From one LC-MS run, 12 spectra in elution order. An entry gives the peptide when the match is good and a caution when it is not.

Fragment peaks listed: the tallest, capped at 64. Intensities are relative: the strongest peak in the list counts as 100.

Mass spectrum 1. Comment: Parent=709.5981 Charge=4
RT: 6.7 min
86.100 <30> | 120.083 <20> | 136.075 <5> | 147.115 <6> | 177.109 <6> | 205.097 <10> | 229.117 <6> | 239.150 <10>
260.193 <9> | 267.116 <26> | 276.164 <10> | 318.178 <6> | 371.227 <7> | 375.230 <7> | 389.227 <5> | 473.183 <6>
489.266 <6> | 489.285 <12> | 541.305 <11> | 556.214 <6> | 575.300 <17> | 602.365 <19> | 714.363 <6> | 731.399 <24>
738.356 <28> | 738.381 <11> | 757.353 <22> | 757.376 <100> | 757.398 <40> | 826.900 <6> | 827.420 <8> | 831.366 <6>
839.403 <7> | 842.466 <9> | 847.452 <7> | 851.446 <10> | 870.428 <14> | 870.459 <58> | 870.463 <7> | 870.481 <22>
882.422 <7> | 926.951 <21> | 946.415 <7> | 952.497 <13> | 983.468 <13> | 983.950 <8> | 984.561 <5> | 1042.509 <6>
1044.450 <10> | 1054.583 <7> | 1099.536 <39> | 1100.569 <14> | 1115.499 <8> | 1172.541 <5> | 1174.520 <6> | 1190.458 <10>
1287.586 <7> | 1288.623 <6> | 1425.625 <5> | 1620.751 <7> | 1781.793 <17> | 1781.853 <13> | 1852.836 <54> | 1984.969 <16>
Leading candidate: VRLGDTDLIAEVEH[+57.0215]DYTIYGEELK
Probability: 40%
Other possibilities: VRLGDTDLIAEVEHD[+57.0215]YTIYGEELK [25%]; VRLGDTDLIAEVE[+57.0215]HDYTIYGEELK [10%]; something else [25%]
Same sequence; the site is what is uncertain.
Fragment matches for the leading candidate: immonium Y (136.075), y(1) (147.115), b(2)-NH3 (239.150), y(2) (260.193), y(3)-H2O (371.227), b(5) (541.305), y(5) (575.300), y(6) (738.356), b(7) (757.376), y(13)(2+) (826.900), a(8) (842.466), y(7) (851.446), b(8) (870.463), y(14)-H2O(2+) (882.422), y(15)(2+) (926.951), y(8) (952.497), y(16)(2+) (983.468), b(10) (1054.583), b(22)(2+) (1288.623), y(14) (1781.793), y(15) (1852.836), b(17) (1984.969)

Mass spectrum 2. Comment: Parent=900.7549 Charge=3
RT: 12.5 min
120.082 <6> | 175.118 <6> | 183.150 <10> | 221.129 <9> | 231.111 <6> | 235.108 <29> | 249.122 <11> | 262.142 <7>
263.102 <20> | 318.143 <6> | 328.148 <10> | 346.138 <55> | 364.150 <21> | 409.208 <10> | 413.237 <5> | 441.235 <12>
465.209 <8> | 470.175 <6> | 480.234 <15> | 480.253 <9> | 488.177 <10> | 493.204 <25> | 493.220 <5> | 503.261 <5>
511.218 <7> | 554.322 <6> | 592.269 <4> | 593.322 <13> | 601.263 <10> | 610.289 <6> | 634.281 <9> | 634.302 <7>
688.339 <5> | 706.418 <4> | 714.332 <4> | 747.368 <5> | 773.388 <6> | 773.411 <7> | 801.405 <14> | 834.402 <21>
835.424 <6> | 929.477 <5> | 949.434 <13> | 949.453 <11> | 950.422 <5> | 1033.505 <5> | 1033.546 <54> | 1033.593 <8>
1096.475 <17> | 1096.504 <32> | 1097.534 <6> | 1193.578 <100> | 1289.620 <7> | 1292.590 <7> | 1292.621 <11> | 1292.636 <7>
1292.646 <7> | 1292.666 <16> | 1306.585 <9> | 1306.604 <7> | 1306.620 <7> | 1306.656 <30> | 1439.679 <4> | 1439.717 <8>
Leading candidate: LPTEAGFKAIEFDHLTN[+0.9840]YFTNDR
Probability: 20%
Other possibilities: DLNM[+15.9949]DC[+57.0215]IIAEIKAQYDDVASRSR picked at isotope +1 [15%]; LPTEAGFKAIEFDHLTNYFTN[+0.9840]DR [5%]; LPTEAGFKAIEFDHLTNYFTNDR picked at isotope +1 [5%]; something else [55%]
Fragment matches for the leading candidate: immonium F (120.082), y(1) (175.118), a(2) (183.150), y(5)-NH3(2+) (318.143), a(4) (413.237), b(4) (441.235), y(5)-H2O (634.302), b(15)(2+) (835.424)

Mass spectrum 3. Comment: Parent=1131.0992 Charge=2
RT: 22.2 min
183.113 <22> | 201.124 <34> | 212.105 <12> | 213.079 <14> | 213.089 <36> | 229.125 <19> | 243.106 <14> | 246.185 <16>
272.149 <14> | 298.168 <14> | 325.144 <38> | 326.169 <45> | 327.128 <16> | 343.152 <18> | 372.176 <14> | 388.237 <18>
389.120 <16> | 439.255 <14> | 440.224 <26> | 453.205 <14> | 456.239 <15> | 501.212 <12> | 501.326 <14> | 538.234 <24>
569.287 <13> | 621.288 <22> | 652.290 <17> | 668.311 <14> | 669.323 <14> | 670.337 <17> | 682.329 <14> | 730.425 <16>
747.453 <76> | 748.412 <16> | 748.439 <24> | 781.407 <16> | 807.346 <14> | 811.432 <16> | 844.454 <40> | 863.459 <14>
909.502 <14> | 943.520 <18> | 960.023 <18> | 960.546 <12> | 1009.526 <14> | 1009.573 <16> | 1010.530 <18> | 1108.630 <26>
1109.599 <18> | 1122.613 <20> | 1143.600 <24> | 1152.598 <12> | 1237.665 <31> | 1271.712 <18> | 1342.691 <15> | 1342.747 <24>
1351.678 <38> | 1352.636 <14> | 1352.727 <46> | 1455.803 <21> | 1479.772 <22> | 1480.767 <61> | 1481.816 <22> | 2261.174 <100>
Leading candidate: no peptide assigned

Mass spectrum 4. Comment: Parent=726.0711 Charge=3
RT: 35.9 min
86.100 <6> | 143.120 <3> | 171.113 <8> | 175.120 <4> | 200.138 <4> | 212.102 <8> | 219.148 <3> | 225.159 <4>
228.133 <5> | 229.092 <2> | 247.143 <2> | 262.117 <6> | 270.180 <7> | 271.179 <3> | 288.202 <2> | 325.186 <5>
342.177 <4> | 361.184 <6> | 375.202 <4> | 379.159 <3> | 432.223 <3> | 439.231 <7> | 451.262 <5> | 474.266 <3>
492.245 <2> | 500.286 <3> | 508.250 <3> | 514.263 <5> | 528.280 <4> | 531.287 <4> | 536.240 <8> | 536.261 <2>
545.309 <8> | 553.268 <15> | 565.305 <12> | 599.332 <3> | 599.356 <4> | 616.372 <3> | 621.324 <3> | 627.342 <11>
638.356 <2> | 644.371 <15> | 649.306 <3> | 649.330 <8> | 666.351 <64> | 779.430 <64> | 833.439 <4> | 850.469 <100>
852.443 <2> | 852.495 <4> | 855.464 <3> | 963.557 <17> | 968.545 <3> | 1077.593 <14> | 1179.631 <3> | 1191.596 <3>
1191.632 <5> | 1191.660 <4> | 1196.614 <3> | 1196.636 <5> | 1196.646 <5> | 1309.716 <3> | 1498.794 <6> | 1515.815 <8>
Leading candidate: VAIFNLPNLNNLAITNYIR picked at isotope +3
Probability: 50%
Other possibilities: VAIFNLPNLNNLAITNYLR picked at isotope +3 [50%]
The I/L forms fit the peaks equally well.
Fragment matches for the leading candidate: a(2) (143.120), b(2) (171.113), y(1) (175.120), internal-NL-CO (200.138), internal-PN (212.102), internal-NL (228.133), internal-NN (229.092), internal-FN (262.117), y(2)-NH3 (271.179), y(2) (288.202), internal-NLP (325.186), internal-NLN (342.177), internal-IFN (375.202), internal-TNY (379.159), y(3) (451.262), internal-ITNY (492.245), b(5)-NH3 (528.280), b(5) (545.309), internal-PNLNN (553.268), y(4) (565.305), y(5)-NH3 (649.330), y(5) (666.351), y(6) (779.430), y(7)-NH3 (833.439), y(7) (850.469), b(8)-NH3 (852.443), y(8) (963.557), y(9) (1077.593), y(10) (1191.660), y(13)-NH3 (1498.794), y(13) (1515.815)

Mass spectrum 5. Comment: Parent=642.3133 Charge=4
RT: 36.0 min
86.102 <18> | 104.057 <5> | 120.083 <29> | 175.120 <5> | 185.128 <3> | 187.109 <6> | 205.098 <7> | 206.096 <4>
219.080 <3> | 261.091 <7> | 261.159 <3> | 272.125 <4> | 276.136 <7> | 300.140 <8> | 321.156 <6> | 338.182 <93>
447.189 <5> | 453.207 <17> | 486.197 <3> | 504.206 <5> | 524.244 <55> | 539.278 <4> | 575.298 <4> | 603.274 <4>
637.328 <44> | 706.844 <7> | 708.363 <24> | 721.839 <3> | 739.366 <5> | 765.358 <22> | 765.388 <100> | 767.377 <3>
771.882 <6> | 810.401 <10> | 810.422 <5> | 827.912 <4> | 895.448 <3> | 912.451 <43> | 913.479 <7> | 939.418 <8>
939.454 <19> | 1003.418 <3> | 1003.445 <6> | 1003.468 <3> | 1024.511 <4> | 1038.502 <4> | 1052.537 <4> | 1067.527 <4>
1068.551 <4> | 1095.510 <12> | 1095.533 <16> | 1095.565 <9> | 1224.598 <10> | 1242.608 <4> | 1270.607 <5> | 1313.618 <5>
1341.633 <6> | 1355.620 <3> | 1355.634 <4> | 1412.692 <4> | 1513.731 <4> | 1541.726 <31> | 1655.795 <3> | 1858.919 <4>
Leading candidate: VSMEGVEDRPGIAAEIFGALADYR
Probability: 75%
Other possibilities: something else [25%]
Fragment matches: immonium F (120.083), y(1) (175.120), internal-IA (185.128), b(2) (187.109), internal-FG (205.098), internal-SM (219.080), internal-ME (261.091), internal-IF (261.159), internal-AAE (272.125), b(3)-H2O (300.140), y(2)-NH3 (321.156), y(2) (338.182), b(4) (447.189), y(3) (453.207), b(5)-H2O (486.197), b(5) (504.206), y(4) (524.244), internal-PGIAAE (539.278), b(6) (603.274), y(5) (637.328), b(14)(2+) (706.844), y(6) (708.363), y(7) (765.388), b(16)(2+) (827.912), y(8) (912.451), b(9) (1003.445), a(12) (1242.608), b(12) (1270.607), b(13) (1341.633), b(14) (1412.692), a(15) (1513.731), b(15) (1541.726), b(18) (1858.919)

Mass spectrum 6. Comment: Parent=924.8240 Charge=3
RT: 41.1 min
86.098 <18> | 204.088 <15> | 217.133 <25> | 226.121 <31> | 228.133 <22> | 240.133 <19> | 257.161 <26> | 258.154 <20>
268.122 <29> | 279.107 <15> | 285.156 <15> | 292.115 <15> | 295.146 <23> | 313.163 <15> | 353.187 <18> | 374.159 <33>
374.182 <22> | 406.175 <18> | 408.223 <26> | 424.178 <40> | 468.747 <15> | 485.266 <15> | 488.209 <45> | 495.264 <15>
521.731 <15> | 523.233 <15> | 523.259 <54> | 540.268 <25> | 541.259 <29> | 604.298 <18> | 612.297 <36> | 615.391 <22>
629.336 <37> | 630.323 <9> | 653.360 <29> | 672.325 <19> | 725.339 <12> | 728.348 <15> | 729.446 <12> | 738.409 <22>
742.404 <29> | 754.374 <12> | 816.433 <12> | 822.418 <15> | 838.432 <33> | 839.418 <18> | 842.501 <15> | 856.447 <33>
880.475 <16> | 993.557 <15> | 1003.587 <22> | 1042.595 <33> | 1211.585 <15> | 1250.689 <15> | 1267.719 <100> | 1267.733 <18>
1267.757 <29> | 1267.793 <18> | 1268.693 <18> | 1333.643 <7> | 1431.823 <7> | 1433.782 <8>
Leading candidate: [+57.0215]-QVSSVALNPFELYPQSLINLNIQK
Probability: 25%
Other possibilities: something else [75%]
Fragment matches: immonium L/I (86.098), a(2) (257.161), b(2) (285.156), y(4)-NH3 (485.266), internal-NPFE (488.209), b(5)-H2O (540.268), b(5)-NH3 (541.259), b(6)-NH3 (612.297), y(5) (615.391), b(6) (629.336), internal-PQSLIN (653.360), b(7) (742.404), b(8)-H2O (838.432), b(8)-NH3 (839.418), y(7) (842.501), b(8) (856.447), b(11)-H2O (1211.585), y(11)-NH3 (1250.689), y(11) (1267.733)

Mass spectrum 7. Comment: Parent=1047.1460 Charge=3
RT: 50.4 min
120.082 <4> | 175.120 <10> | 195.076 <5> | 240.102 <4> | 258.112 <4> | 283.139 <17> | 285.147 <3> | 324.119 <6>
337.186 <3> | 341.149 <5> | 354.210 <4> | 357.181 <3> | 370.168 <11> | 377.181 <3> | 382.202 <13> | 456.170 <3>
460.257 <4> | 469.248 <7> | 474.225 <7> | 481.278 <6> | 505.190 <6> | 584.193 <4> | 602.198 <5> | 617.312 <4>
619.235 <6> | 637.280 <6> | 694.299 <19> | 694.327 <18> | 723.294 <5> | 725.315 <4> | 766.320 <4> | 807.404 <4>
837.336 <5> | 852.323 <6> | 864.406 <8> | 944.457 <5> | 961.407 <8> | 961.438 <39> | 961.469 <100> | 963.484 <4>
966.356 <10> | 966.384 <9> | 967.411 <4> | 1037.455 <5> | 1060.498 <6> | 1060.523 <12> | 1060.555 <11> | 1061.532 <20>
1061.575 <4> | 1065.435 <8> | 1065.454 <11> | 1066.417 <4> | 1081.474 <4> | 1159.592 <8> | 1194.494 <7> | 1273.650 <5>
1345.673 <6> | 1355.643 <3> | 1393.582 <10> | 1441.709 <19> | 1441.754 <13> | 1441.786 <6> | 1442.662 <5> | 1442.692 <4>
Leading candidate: NPEN[+0.9840]YFAEVEQAAFSPANVVPGIGYSPDR
Probability: 75%
Other possibilities: N[+0.9840]PENYFAEVEQAAFSPANVVPGIGYSPDR [20%]
Same sequence; the site is what is uncertain.
Fragment matches for the leading candidate: immonium F (120.082), y(1) (175.120), b(2)-NH3 (195.076), internal-PAN (283.139), b(3)-NH3 (324.119), b(3) (341.149), y(3)-NH3 (370.168), internal-AAFS (377.181), b(4) (456.170), y(4) (474.225), internal-PANVV (481.278), internal-PEN[+0.9840]Y (505.190), b(5)-NH3 (602.198), b(5) (619.235), y(6) (694.327), internal-PEN[+0.9840]YFA (723.294), b(6) (766.320), y(7) (807.404), b(7) (837.336), y(8) (864.406), y(9)-NH3 (944.457), y(9) (961.469), b(8) (966.384), a(9) (1037.455), y(10) (1060.555), b(9) (1065.454), y(11) (1159.592), b(10) (1194.494), y(12) (1273.650), b(12) (1393.582), y(14) (1441.754)

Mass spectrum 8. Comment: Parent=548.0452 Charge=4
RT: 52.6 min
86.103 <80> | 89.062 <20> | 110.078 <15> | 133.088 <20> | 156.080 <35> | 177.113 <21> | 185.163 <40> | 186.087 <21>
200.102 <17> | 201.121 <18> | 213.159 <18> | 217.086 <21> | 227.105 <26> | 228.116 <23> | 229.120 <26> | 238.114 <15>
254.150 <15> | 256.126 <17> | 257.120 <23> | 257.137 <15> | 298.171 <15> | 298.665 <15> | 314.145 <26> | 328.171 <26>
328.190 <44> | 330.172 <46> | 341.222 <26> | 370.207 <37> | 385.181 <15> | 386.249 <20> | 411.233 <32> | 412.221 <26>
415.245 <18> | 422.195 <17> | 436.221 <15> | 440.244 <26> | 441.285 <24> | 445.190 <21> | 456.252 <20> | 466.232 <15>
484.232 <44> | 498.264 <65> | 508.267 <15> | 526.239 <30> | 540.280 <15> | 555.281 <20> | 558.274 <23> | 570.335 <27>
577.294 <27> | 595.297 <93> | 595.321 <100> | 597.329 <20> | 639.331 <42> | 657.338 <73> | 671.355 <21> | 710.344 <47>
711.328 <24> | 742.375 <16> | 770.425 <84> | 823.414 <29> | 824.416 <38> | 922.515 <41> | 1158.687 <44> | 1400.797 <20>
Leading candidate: IVDLSEIIANAQVIDPSALAH
Probability: 99%
Theoretical neutral mass: 2188.1739 Da
Error: -10.2 ppm
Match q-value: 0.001
Fragment matches: a(2) (185.163), b(2) (213.159), internal-PSA (256.126), internal-NAQ (314.145), b(3) (328.190), internal-IANA (370.207), internal-ANAQ (385.181), y(4) (411.233), y(8)(2+) (412.221), internal-DLSE (445.190), y(5) (498.264), y(6) (595.321), b(6)-H2O (639.331), b(6) (657.338), y(7) (710.344), b(7) (770.425), y(9) (922.515)

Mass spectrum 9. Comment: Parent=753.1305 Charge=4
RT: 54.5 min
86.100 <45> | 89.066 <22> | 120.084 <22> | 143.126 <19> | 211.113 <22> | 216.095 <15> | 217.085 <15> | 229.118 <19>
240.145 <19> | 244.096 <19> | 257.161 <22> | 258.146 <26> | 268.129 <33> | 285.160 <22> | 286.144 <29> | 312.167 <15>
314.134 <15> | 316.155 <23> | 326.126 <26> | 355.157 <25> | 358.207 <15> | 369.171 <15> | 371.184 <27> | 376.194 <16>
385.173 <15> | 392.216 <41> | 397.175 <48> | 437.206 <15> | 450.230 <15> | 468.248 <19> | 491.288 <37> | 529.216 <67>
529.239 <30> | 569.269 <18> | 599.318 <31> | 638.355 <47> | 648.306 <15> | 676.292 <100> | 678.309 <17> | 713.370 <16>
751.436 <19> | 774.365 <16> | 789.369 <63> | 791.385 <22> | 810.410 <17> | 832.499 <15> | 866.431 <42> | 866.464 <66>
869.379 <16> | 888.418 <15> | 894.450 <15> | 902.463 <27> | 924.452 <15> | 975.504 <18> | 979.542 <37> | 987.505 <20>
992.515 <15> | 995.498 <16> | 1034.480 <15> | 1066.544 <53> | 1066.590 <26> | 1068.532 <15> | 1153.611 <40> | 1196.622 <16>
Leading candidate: [+57.0215]-IDNEFIINPSTSLLNQSSLDLFVSGTK
Probability: 65%
Other possibilities: IDNE[+57.0215]FIINPSTSLLNQSSLDLFVSGTK [5%]; something else [30%]
Same sequence; the site is what is uncertain.
Fragment matches for the leading candidate: a(2) (258.146), b(2)-H2O (268.129), b(2) (286.144), y(4) (392.216), y(5) (491.288), b(4) (529.216), y(6) (638.355), b(5) (676.292), y(7) (751.436), b(6) (789.369), y(8) (866.464), b(7) (902.463), y(9) (979.542), y(10) (1066.590), y(11) (1153.611)

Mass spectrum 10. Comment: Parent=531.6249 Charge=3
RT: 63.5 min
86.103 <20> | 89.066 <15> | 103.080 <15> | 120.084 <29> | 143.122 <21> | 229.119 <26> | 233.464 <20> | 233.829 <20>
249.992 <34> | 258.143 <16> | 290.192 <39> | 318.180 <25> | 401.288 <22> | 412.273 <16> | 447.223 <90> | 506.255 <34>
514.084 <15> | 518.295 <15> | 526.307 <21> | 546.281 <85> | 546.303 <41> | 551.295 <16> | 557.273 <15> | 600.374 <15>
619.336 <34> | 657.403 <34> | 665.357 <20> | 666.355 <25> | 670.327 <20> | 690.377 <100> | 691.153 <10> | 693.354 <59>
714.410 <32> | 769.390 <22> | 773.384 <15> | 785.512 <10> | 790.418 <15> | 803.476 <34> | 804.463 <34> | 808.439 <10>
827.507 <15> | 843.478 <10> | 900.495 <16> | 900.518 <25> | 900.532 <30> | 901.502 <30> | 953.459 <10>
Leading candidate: [+57.0215]-LFEVFPLALMVEK
Probability: 75%
Other possibilities: something else [25%]
Fragment matches: immonium F (120.084), internal-EV (229.119), y(2)-H2O (258.143), a(2) (290.192), b(2) (318.180), b(3) (447.223), y(4) (506.255), a(4) (518.295), internal-PLALM (526.307), b(4) (546.281), y(6) (690.377), b(5) (693.354), b(6) (790.418), y(7) (803.476), y(8) (900.518)

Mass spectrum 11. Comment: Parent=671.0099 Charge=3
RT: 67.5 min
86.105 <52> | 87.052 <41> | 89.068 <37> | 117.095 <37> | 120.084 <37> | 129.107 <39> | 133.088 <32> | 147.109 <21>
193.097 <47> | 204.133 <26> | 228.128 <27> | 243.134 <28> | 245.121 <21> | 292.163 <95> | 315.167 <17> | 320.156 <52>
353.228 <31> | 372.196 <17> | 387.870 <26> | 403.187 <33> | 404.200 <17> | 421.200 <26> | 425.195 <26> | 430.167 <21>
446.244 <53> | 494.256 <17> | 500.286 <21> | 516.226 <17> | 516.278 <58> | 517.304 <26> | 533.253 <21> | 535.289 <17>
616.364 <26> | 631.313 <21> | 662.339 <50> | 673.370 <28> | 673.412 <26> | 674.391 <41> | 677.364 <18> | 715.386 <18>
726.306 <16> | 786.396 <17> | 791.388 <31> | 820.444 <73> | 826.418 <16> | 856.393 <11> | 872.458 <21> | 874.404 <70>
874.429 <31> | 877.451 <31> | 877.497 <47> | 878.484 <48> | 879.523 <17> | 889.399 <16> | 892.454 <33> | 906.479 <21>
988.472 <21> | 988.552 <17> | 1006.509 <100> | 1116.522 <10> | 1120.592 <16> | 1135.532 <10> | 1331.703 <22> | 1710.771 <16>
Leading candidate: [+57.0215]-YVTLQETLEGFGGILEGK
Probability: 40%
Other possibilities: something else [60%]
Fragment matches: y(1) (147.109), a(1) (193.097), y(2) (204.133), a(2) (292.163), y(3)-H2O (315.167), b(2) (320.156), b(3)-H2O (403.187), b(3) (421.200), b(4)-H2O (516.278), y(6) (616.364), b(5) (662.339), y(7) (673.370), b(6) (791.388), y(8) (820.444), b(7)-H2O (874.429), b(7) (892.454), b(8)-NH3 (988.472), y(10) (1006.509), y(13)-H2O (1331.703)

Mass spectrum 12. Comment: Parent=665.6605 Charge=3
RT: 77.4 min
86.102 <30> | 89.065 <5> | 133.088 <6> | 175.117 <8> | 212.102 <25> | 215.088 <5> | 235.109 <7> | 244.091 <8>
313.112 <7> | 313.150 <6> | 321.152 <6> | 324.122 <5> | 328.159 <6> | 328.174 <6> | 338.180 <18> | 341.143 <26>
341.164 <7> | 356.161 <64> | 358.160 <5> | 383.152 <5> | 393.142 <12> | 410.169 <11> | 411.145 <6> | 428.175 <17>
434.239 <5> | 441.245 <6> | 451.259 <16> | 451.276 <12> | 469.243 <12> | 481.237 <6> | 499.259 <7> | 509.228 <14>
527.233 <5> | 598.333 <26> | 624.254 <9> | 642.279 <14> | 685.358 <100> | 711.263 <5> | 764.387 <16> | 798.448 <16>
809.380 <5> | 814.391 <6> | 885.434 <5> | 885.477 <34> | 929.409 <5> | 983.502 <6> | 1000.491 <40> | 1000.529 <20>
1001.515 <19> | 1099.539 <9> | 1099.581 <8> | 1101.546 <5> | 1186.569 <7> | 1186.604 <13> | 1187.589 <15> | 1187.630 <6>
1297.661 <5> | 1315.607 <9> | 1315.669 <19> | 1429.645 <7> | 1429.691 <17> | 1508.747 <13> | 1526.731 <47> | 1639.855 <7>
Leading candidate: C[+39.9949]VLLPNESVDSLSFLYR
Probability: 70%
Other possibilities: something else [30%]
Fragment matches: y(1) (175.117), internal-PN (212.102), a(2) (215.088), internal-NE (244.091), y(2)-NH3 (321.152), a(3) (328.174), y(2) (338.180), internal-PNE (341.143), b(3) (356.161), internal-PNES (428.175), y(3)-NH3 (434.239), y(3) (451.259), b(4) (469.243), y(4) (598.333), y(5) (685.358), y(6) (798.448), b(7) (809.380), y(7) (885.477), y(8) (1000.491), y(9) (1099.581), y(10) (1186.604), y(11)-H2O (1297.661), y(11) (1315.669), y(12) (1429.691), y(13)-H2O (1508.747), y(13) (1526.731), y(14) (1639.855)

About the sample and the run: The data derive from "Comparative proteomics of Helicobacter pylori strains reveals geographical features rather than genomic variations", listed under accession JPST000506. Sample conditions: organism: Helicobacter pylori. enzyme=trypsin.